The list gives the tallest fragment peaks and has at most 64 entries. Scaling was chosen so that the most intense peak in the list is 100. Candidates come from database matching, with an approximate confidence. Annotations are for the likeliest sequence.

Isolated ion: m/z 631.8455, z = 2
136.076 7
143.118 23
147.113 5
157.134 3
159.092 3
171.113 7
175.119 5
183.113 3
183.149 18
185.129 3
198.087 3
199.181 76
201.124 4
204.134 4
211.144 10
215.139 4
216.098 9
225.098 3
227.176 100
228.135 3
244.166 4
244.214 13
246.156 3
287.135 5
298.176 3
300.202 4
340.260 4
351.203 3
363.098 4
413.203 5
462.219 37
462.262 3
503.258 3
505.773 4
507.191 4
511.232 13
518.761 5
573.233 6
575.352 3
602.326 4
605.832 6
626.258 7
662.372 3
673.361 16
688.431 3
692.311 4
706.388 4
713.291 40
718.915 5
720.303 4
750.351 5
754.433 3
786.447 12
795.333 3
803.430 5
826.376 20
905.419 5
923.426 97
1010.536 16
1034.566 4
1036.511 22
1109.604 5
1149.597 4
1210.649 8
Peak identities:
| m/z | ion |
|---|---|
| 147.113 | y1 +K |
| 204.134 | y2 +G |
| 351.203 | y3 +F |
| 511.232 | y4 +C[Carbamidomethyl] |
| 626.258 | y5 +D |
| 713.291 | y6 +S |
| 826.376 | y7 +L |
| 923.426 | y8 +P |
| 462.219 | y8²⁺ |
| 1036.511 | y9 +L |
| 518.761 | y9²⁺ |
| 1149.597 | y10 +L |
| 227.176 | b2 +IL |
| 340.260 | b3 +L |
| 905.419 | y8-H2O |
| 199.181 | a2 |
| 183.113 | internal LS-H2O |
| 183.149 | internal LP-CO |
| 201.124 | internal LS |
| 211.144 | internal LP |
| 298.176 | internal PLS |
| 363.098 | internal SDC[Carbamidomethyl] |
| 413.203 | internal PLSD |
| 573.233 | internal PLSDC[Carbamidomethyl] |
| 720.303 | internal PLSDC[Carbamidomethyl]F |
Potential peptides:
- ILLPLSDC[Carbamidomethyl]FGK, probability 0.99
PTMs: carbamidomethylation on C8
Monoisotopic mass: 1261.6740 Da
Share of listed intensity explained: 69%
Cleavages seen: 10 of 10
Protein match: Putative transcription enhancer protein (EHI_140650, C4M3N7)
Protein's organism: Entamoeba histolytica
Order not fixed by the main ion series: none
Probably co-isolated: GLNTALLTVSHIAVQEAR [z=3] - b2 171.113, y1 175.119, y2 246.156, y4 503.258, y5 602.326, y6 673.361, y7 786.447, y9 1010.536, y10 1109.604, y11 1210.649

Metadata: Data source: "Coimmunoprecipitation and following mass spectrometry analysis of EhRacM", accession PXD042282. The origin of the sample is Entamoeba histolytica HM-1:IMSS. Peptides were generated by digestion with trypsin. The peptides were measured on Orbitrap Fusion Lumos.